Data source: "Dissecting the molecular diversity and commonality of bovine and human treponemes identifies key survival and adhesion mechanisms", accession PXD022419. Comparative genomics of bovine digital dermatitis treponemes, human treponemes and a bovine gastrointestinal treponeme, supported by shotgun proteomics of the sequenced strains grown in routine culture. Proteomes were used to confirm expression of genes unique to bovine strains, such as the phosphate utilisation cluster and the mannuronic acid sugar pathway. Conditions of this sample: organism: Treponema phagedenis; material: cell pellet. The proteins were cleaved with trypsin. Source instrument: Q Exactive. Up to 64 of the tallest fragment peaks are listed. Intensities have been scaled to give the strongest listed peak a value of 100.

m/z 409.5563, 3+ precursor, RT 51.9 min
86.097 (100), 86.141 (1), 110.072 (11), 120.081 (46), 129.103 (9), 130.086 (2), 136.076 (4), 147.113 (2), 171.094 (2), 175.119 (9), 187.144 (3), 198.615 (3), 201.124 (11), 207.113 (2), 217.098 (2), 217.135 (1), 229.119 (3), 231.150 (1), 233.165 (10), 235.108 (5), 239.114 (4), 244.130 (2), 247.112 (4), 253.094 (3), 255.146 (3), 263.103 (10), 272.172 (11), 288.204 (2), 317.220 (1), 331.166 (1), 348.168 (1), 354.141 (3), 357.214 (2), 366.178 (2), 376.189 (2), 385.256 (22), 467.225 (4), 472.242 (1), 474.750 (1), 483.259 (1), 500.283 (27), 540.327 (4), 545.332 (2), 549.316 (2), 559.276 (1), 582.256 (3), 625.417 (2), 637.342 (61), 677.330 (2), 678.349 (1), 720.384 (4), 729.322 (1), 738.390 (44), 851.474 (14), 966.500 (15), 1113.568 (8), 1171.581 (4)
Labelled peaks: L/I immonium = 86.097 | H immonium = 110.072 | F immonium = 120.081 | y1 = 175.119 | int. DL-CO = 201.124 | int. DL = 229.119 | a2 = 233.165 | int. FD-CO = 235.108 | int. TH = 239.114 | int. HD = 253.094 | y2-NH3 = 255.146 | int. FD = 263.103 | y2 = 272.172 | int. THD = 354.141 | int. HDI = 366.178 | b3 = 376.189 | y3 = 385.256 | int. DLTH = 467.225 | y8-H2O 2+ = 474.750 | y4-NH3 = 483.259 | y4 = 500.283 | y5 = 637.342 | y6-H2O = 720.384 | y6 = 738.390 | y7 = 851.474 | y8 = 966.500 | y9 = 1113.568
Likeliest peptide: IFDLTHDIPR
Confidence in the match: very strong
Runners-up: n/a
Chemical formula: C56H87N15O16 | Theoretical neutral mass: 1225.6455 Da | Mass error: +1.3 ppm | Bond coverage: 9 of 9 | Stretches of unproven order: none